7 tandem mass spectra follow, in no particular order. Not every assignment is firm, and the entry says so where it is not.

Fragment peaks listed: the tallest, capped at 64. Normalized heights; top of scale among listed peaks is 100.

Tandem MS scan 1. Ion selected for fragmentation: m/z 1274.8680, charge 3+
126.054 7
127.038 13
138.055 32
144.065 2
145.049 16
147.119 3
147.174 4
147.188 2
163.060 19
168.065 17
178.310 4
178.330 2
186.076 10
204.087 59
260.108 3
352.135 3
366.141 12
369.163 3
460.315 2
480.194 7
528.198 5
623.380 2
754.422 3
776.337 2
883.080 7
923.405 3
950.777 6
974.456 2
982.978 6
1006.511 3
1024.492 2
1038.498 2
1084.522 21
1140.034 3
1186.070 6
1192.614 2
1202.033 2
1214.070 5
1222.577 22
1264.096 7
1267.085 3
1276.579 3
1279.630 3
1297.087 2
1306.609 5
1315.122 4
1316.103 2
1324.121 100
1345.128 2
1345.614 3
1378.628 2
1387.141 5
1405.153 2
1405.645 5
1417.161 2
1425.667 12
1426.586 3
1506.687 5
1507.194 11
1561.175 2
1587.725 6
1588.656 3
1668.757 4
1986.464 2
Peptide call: YGMQPQAFN(HexNAc2Hex6)QSWHDMYTLVK, high, 90%
Precursor error: -0.6 ppm | Neutral mass: 3821.582 Da | Stretches of unproven order: Y1-M3, P5-A7, N9-Q10, S11-W12, H13-D14, T17-K20
Identified fragments:
126.054 7 unassigned
127.038 13 unassigned
138.055 32 oxonium HexNAc fragment
144.065 2 oxonium HexNAc fragment
145.049 16 unassigned
147.119 3 unassigned
147.174 4 unassigned
147.188 2 unassigned
163.060 19 unassigned
168.065 17 oxonium HexNAc-2H2O
178.310 4 unassigned
178.330 2 unassigned
186.076 10 oxonium HexNAc-H2O
204.087 59 oxonium HexNAc
260.108 3 internal MQ
352.135 3 b3
366.141 12 oxonium HexHexNAc
369.163 3 unassigned
460.315 2 y4
480.194 7 b4
528.198 5 oxonium Hex2HexNAc
623.380 2 y5
754.422 3 y6
776.337 2 b7
883.080 7 Y1 3+
923.405 3 b8
950.777 6 Y2 3+
974.456 2 y16-NH3 2+
982.978 6 y16 2+
1006.511 3 y8
1024.492 2 unassigned
1038.498 2 y17-NH3 2+
1084.522 21 unassigned
1140.034 3 unassigned
1186.070 6 unassigned
1192.614 2 unassigned
1202.033 2 unassigned
1214.070 5 unassigned
1222.577 22 Y0 2+
1264.096 7 unassigned
1267.085 3 unassigned
1276.579 3 unassigned
1279.630 3 y10
1297.087 2 unassigned
1306.609 5 unassigned
1315.122 4 unassigned
1316.103 2 unassigned
1324.121 100 Y1 2+
1345.128 2 unassigned
1345.614 3 unassigned
1378.628 2 unassigned
1387.141 5 unassigned
1405.153 2 unassigned
1405.645 5 unassigned
1417.161 2 unassigned
1425.667 12 Y2 2+
1426.586 3 unassigned
1506.687 5 Y3 2+
1507.194 11 Y3 2+ 13C
1561.175 2 unassigned
1587.725 6 Y4 2+
1588.656 3 unassigned
1668.757 4 unassigned
1986.464 2 unassigned

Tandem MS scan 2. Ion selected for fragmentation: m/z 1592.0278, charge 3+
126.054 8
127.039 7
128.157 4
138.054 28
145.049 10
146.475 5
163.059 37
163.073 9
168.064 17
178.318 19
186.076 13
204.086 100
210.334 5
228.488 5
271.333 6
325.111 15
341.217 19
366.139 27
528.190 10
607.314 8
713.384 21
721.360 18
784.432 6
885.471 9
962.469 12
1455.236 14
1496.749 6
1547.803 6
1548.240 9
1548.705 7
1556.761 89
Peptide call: GALHDLNPGSPNLLSFNN(HexNAc2Hex9)YTAPSSTPPK, high, 90%
Precursor error: -1.7 ppm | Neutral mass: 4773.062 Da | Stretches of unproven order: G1-L6, P8-S10, P11-Y19, P22-T25, P26-K28
Identified fragments:
126.054 8 unassigned
127.039 7 unassigned
128.157 4 unassigned
138.054 28 oxonium HexNAc fragment
145.049 10 unassigned
146.475 5 unassigned
163.059 37 unassigned
163.073 9 unassigned
168.064 17 oxonium HexNAc-2H2O
178.318 19 unassigned
186.076 13 oxonium HexNAc-H2O
204.086 100 oxonium HexNAc
210.334 5 unassigned
228.488 5 unassigned
271.333 6 unassigned
325.111 15 unassigned
341.217 19 y3
366.139 27 oxonium HexHexNAc
528.190 10 oxonium Hex2HexNAc
607.314 8 b6
713.384 21 y7
721.360 18 b7
784.432 6 y8
885.471 9 y9
962.469 12 b10
1455.236 14 Y0 2+
1496.749 6 unassigned
1547.803 6 unassigned
1548.240 9 unassigned
1548.705 7 unassigned
1556.761 89 Y1 2+

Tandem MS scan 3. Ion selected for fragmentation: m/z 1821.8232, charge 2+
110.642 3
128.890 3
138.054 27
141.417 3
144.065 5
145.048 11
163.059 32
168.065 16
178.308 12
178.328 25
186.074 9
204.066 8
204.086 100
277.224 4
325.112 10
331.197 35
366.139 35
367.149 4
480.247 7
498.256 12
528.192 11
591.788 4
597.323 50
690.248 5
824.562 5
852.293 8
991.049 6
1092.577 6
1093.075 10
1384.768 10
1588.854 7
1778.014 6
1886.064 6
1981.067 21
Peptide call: unidentified
Neutral mass: 3641.632 Da

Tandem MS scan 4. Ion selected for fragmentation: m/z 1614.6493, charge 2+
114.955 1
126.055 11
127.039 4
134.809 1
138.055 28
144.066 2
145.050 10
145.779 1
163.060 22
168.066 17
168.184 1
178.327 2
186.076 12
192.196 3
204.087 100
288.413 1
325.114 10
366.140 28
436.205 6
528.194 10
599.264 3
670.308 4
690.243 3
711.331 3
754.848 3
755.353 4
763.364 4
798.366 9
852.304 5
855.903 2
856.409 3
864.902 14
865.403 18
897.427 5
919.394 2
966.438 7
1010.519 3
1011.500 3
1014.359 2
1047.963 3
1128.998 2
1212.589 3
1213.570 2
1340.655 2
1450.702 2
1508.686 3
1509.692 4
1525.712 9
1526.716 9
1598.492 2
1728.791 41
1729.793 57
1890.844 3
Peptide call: AN(HexNAc2Hex8)QSDLVQAYSSDK, high, 90%
Precursor error: -0.9 ppm | Neutral mass: 3227.284 Da | Stretches of unproven order: A1-N2, S4-D5, S11-K14
Identified fragments:
114.955 1 unassigned
126.055 11 unassigned
127.039 4 unassigned
134.809 1 unassigned
138.055 28 oxonium HexNAc fragment
144.066 2 oxonium HexNAc fragment
145.050 10 unassigned
145.779 1 unassigned
163.060 22 unassigned
168.066 17 oxonium HexNAc-2H2O
168.184 1 unassigned
178.327 2 unassigned
186.076 12 oxonium HexNAc-H2O
192.196 3 unassigned
204.087 100 oxonium HexNAc
288.413 1 unassigned
325.114 10 unassigned
366.140 28 oxonium HexHexNAc
436.205 6 y4
528.194 10 oxonium Hex2HexNAc
599.264 3 y5
670.308 4 y6
690.243 3 unassigned
711.331 3 b7-NH3
754.848 3 unassigned
755.353 4 unassigned
763.364 4 Y0 2+
798.366 9 y7
852.304 5 unassigned
855.903 2 unassigned
856.409 3 b8
864.902 14 Y1 2+
865.403 18 Y1 2+ 13C
897.427 5 y8
919.394 2 unassigned
966.438 7 Y2 2+
1010.519 3 y9
1011.500 3 unassigned
1014.359 2 unassigned
1047.963 3 unassigned
1128.998 2 unassigned
1212.589 3 y11
1213.570 2 unassigned
1340.655 2 y12
1450.702 2 unassigned
1508.686 3 unassigned
1509.692 4 unassigned
1525.712 9 Y0
1526.716 9 Y0 13C
1598.492 2 unassigned
1728.791 41 Y1
1729.793 57 Y1 13C
1890.844 3 unassigned

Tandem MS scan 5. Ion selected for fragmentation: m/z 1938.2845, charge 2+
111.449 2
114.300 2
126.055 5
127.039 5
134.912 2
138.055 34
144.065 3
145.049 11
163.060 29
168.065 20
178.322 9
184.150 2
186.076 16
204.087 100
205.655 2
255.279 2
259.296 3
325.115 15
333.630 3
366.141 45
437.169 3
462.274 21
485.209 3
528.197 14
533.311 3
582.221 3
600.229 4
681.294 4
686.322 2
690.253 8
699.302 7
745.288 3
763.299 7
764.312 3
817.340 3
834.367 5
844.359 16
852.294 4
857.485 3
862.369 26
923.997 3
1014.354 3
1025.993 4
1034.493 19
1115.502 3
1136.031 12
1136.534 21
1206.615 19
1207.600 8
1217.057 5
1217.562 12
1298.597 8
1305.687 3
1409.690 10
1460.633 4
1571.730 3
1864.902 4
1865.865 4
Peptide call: YDGTYYVPGNTTAPAFK, glycosylated (about 2011 Da of glycan, composition uncertain), high, 90%
Neutral mass: 3874.554 Da
Identified fragments:
111.449 2 unassigned
114.300 2 unassigned
126.055 5 unassigned
127.039 5 unassigned
134.912 2 unassigned
138.055 34 oxonium HexNAc fragment
144.065 3 oxonium HexNAc fragment
145.049 11 unassigned
163.060 29 unassigned
168.065 20 oxonium HexNAc-2H2O
178.322 9 unassigned
184.150 2 unassigned
186.076 16 oxonium HexNAc-H2O
204.087 100 oxonium HexNAc
205.655 2 unassigned
255.279 2 unassigned
259.296 3 unassigned
325.115 15 unassigned
333.630 3 unassigned
366.141 45 oxonium HexHexNAc
437.169 3 b4
462.274 21 y4
485.209 3 internal GTYY
528.197 14 oxonium Hex2HexNAc
533.311 3 y5
582.221 3 b5-H2O
600.229 4 b5
681.294 4 unassigned
686.322 2 unassigned
690.253 8 unassigned
699.302 7 unassigned
745.288 3 b6-H2O
763.299 7 b6
764.312 3 unassigned
817.340 3 unassigned
834.367 5 a7
844.359 16 b7-H2O
852.294 4 unassigned
857.485 3 unassigned
862.369 26 b7
923.997 3 unassigned
1014.354 3 unassigned
1025.993 4 unassigned
1034.493 19 Y1 2+
1115.502 3 unassigned
1136.031 12 Y2 2+
1136.534 21 Y2 2+ 13C
1206.615 19 unassigned
1207.600 8 unassigned
1217.057 5 Y3 2+
1217.562 12 Y3 2+ 13C
1298.597 8 unassigned
1305.687 3 unassigned
1409.690 10 unassigned
1460.633 4 unassigned
1571.730 3 unassigned
1864.902 4 Y0
1865.865 4 unassigned

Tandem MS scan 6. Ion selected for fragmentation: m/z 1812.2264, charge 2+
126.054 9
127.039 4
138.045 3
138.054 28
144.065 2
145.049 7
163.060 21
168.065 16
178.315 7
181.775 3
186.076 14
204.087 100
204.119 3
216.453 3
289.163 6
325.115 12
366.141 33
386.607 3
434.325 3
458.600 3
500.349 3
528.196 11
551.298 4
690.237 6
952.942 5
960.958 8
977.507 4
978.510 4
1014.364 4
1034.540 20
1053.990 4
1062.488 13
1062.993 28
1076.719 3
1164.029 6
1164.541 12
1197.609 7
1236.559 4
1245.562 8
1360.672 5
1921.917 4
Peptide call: SNSN(HexNAc2Hex8)GTYYGPSLEYVNR, high, 90%
Precursor error: -2.2 ppm | Neutral mass: 3622.438 Da | Stretches of unproven order: S1-T6, P10-E13, Y14-V15, N16-R17
Identified fragments:
126.054 9 unassigned
127.039 4 unassigned
138.045 3 unassigned
138.054 28 oxonium HexNAc fragment
144.065 2 oxonium HexNAc fragment
145.049 7 unassigned
163.060 21 unassigned
168.065 16 oxonium HexNAc-2H2O
178.315 7 unassigned
181.775 3 unassigned
186.076 14 oxonium HexNAc-H2O
204.087 100 oxonium HexNAc
204.119 3 unassigned
216.453 3 unassigned
289.163 6 y2
325.115 12 unassigned
366.141 33 oxonium HexHexNAc
386.607 3 unassigned
434.325 3 unassigned
458.600 3 unassigned
500.349 3 unassigned
528.196 11 oxonium Hex2HexNAc
551.298 4 y4
690.237 6 unassigned
952.942 5 unassigned
960.958 8 Y0 2+
977.507 4 y8
978.510 4 y8 13C
1014.364 4 unassigned
1034.540 20 y9
1053.990 4 unassigned
1062.488 13 Y1 2+
1062.993 28 Y1 2+ 13C
1076.719 3 unassigned
1164.029 6 Y2 2+
1164.541 12 Y2 2+ 13C
1197.609 7 y10
1236.559 4 unassigned
1245.562 8 unassigned
1360.672 5 y11
1921.917 4 unassigned

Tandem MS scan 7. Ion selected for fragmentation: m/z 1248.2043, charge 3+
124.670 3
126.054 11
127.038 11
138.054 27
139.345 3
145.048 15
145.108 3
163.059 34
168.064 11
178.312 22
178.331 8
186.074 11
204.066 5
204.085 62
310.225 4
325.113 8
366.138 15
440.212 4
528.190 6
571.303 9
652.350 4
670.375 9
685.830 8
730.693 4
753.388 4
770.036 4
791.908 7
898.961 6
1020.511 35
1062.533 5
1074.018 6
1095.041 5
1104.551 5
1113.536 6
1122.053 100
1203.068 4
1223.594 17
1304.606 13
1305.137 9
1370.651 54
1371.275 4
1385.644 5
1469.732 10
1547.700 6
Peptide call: N(HexNAc2Hex8)ETLLVPSSHTC(nem)FPTLR, high, 90%
Precursor error: -1.3 ppm | Neutral mass: 3741.591 Da | Stretches of unproven order: N1-E2, T3-L4, P7-R17
Identified fragments:
124.670 3 unassigned
126.054 11 unassigned
127.038 11 unassigned
138.054 27 oxonium HexNAc fragment
139.345 3 unassigned
145.048 15 unassigned
145.108 3 unassigned
163.059 34 unassigned
168.064 11 oxonium HexNAc-2H2O
178.312 22 unassigned
178.331 8 unassigned
186.074 11 oxonium HexNAc-H2O
204.066 5 unassigned
204.085 62 oxonium HexNAc
310.225 4 unassigned
325.113 8 unassigned
366.138 15 oxonium HexHexNAc
440.212 4 b4-H2O
528.190 6 oxonium Hex2HexNAc
571.303 9 b5
652.350 4 unassigned
670.375 9 b6
685.830 8 y11 2+
730.693 4 unassigned
753.388 4 unassigned
770.036 4 unassigned
791.908 7 y13 2+
898.961 6 y15 2+
1020.511 35 Y0 2+
1062.533 5 unassigned
1074.018 6 unassigned
1095.041 5 unassigned
1104.551 5 unassigned
1113.536 6 unassigned
1122.053 100 Y1 2+
1203.068 4 unassigned
1223.594 17 Y2 2+
1304.606 13 Y3 2+
1305.137 9 unassigned
1370.651 54 y11
1371.275 4 unassigned
1385.644 5 Y4 2+
1469.732 10 y12
1547.700 6 unassigned

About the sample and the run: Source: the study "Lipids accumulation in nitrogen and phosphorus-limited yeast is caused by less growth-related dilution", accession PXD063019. Organisms in this study: Yarrowia lipolytica and Rhodotorula toruloides. The proteins underwent trypsin digestion. The method of fragmentation was HCD.